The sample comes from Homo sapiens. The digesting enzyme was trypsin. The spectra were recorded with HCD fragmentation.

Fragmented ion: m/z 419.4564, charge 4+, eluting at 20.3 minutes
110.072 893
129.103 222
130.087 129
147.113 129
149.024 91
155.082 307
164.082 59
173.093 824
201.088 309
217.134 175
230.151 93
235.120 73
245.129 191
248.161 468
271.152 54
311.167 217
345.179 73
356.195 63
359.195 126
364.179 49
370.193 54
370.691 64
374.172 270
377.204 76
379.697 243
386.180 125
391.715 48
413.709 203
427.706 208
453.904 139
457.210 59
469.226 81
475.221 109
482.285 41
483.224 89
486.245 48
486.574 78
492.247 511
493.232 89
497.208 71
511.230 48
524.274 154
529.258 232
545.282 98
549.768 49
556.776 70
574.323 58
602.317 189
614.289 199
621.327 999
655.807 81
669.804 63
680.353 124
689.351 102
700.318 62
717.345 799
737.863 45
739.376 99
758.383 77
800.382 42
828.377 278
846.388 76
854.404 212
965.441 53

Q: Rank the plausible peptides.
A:
1. AEN(+0.98)GGRPPHHPFETK - 99%

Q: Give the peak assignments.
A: Imm-H (110.072); y1-H2O (129.103); y1-NH3 (130.087); y1 (147.113); a2 (173.093); b2 (201.088); int. PF-CO (217.134); y2-H2O (230.151); int. PH (235.120); int. PF (245.129); y2 (248.161); int. GGR (271.152); y5(2+) (311.167); y3-H2O (359.195); y6-H2O(2+) (370.691); int. PFE (374.172); y3 (377.204); y6(2+) (379.697); int. N(+0.98)GGR (386.180); y12(3+) (453.904); int. PFET (475.221); y13(3+) (492.247); int. HPFE (511.230); y4 (524.274); y9(2+) (545.282); y5 (621.327); y12(2+) (680.353); y13(2+) (737.863); y6 (758.383)

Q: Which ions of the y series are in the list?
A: y1, y2, y3, y4, y5, y6, y9, y12 and y13.

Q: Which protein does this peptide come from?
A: Sclerostin (SOST, Q9BQB4), residues 59 to 73.

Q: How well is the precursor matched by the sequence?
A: Calc. m/z 419.4550, error +3.3 ppm.

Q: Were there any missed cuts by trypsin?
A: No missed cleavages.